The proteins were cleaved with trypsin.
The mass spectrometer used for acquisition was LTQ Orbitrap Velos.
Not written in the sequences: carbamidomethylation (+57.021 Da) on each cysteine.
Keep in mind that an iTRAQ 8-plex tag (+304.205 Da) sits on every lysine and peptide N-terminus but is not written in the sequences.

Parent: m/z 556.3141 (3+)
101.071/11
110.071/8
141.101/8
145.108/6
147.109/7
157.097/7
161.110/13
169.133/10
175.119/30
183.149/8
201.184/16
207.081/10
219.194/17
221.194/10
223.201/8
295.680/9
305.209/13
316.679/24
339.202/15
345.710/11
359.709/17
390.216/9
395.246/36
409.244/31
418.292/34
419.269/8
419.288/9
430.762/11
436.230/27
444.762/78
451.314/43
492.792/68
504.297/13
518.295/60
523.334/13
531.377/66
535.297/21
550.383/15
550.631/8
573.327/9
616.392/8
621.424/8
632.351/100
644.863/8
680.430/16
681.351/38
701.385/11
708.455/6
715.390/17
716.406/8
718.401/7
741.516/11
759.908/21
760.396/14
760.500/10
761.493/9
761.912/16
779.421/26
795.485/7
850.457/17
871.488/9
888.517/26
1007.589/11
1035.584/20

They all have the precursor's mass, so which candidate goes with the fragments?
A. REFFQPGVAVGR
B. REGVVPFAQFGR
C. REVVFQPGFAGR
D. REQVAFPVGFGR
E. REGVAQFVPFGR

Final answer: D, REQVAFPVGFGR.

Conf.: 0.99
Ions assigned:
101.071	immonium Q
157.097	internal VG
175.119	y1
295.680	b2^2
305.209	intact tag
316.679	y6^2
359.709	b3^2
390.216	y7^2
409.244	b4^2
436.230	y4
444.762	b5^2
518.295	b6^2
535.297	y5
550.631	precursor-NH3^3
573.327	b2-NH3
632.351	y6
644.863	b9^2
701.385	b3-NH3
718.401	b3
779.421	y7
850.457	y8
871.488	b5-NH3
888.517	b5
1007.589	a6
1035.584	b6